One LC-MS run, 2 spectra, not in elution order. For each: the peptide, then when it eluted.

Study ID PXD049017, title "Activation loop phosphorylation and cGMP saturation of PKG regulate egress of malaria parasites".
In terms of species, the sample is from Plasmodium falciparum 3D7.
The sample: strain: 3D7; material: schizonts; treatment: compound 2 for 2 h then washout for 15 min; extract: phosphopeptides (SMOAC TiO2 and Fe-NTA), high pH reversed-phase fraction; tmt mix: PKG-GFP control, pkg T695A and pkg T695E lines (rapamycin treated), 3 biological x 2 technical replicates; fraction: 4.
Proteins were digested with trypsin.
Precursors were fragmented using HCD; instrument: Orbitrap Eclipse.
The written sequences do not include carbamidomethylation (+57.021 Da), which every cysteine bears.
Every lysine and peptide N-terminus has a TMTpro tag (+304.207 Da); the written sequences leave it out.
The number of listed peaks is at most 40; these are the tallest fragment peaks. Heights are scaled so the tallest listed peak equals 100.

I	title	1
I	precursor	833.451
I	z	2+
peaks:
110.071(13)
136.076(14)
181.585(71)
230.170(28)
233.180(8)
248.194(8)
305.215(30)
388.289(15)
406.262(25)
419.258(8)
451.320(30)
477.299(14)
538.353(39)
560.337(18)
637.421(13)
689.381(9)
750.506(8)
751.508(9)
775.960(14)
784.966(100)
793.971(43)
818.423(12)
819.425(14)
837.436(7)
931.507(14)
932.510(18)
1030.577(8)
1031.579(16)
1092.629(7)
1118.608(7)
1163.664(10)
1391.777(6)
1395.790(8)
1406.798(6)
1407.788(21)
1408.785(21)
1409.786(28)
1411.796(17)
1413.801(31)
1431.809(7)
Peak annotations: [(451.320, "y1 +K"), (538.353, "y2 +S"), (637.421, "y3 +V"), (750.506, "y4 +L"), (406.262, "b1 +T"), (477.299, "b2 +A"), (560.337, "b3-H3PO4"), (689.381, "b4-H3PO4"), (818.423, "b5-H3PO4"), (931.507, "b6-H3PO4"), (1030.577, "b7-H3PO4"), (305.215, "tag ion")]
Possible sequences:
#1 TAT[+79.9663]EELVSK | 99%
RT: 71.1 min

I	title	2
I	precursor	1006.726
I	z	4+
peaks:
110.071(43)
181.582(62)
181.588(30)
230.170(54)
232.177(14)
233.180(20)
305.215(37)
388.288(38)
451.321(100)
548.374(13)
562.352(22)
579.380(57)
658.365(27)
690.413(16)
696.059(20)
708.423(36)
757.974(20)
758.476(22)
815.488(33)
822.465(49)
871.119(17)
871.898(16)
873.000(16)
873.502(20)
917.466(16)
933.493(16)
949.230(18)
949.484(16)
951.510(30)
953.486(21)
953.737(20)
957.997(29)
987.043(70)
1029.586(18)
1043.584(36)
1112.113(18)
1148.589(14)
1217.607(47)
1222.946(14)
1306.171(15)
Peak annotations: [(451.321, "y1 +K"), (579.380, "y2 +Q"), (708.423, "y3 +E"), (822.465, "y4 +N"), (951.510, "y5 +E"), (757.974, "b5^2+"), (815.488, "b6^2+ +D"), (873.000, "b7^2+ +D"), (987.043, "b9^2+ +NN"), (658.365, "b9^3+"), (1043.584, "b10^2+ +I"), (696.059, "b10^3+"), (1112.113, "b11^2+ +H"), (1306.171, "b14^2+ +CNN"), (871.119, "b14^3+"), (562.352, "y2-NH3"), (690.413, "y3-H2O"), (933.493, "y5-H2O"), (1148.589, "y7-H3PO4"), (110.071, "Imm-H"), (305.215, "tag ion"), (758.476, "b5^2+ iso1"), (873.502, "b7^2+ iso1")]
Possible sequences:
#1 TKKEDDDNNIHCNNS[+79.9663]S[+79.9663]QENEQK | 99%
RT: 60.4 min